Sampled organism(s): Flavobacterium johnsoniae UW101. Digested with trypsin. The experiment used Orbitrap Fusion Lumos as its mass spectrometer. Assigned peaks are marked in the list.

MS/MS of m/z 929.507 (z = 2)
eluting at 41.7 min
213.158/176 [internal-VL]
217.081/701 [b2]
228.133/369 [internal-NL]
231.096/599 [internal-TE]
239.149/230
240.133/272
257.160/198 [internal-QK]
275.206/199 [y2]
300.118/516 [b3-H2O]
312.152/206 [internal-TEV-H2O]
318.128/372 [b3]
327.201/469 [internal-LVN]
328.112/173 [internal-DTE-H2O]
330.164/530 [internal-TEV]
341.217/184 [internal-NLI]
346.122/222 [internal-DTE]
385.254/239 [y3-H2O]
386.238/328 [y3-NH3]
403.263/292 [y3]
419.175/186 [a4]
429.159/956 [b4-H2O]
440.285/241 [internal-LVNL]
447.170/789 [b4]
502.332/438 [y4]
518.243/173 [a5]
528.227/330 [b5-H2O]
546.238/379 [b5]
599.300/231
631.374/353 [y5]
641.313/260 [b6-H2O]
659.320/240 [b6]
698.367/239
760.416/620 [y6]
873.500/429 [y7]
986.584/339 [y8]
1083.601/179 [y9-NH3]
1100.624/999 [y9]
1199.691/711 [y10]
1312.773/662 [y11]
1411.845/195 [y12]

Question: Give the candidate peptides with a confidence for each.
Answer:
- TDTEVLVNLIEEVQKK, probability 0.99

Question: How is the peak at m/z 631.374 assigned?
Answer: The m/z 631.374 peak is y5, meaning the last 5 residues (EVQKK), charge 1+.

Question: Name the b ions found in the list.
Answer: b2, b3, b4, b5 and b6.